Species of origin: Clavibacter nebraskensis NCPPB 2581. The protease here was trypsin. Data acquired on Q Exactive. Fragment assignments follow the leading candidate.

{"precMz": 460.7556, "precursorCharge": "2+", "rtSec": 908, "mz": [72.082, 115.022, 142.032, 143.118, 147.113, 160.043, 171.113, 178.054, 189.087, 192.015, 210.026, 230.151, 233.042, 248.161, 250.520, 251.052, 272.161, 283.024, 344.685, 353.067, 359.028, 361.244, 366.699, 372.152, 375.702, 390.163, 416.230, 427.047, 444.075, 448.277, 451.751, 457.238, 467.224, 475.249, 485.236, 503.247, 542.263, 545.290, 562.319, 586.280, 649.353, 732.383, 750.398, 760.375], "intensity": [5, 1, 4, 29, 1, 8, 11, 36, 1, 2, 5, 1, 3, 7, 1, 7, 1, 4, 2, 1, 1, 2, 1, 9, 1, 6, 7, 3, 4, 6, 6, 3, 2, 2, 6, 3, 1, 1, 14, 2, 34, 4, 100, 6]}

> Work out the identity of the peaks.
147.113  y1 +K
248.161  y2 +T
361.244  y3 +I
448.277  y4 +S
562.319  y5 +N
649.353  y6 +S
750.398  y7 +T
375.702  y7++
171.113  b2 +AV
272.161  b3 +T
230.151  y2-H2O
545.290  y5-NH3
732.383  y7-H2O
366.699  y7-H2O++
416.230  y8-H2O++
542.263  b6-H2O
143.118  a2
451.751  parent-H2O++
189.087  internal TS
390.163  internal TSNS
72.082  V immonium

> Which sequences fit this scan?
#1 AVTSNSITK | 99%

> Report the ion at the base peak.
The annotation at m/z 750.398 is y7, which stands for the last 7 residues (TSNSITK), charge 1+.

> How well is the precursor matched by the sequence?
Theoretical m/z 460.7560; mass error -0.9 ppm.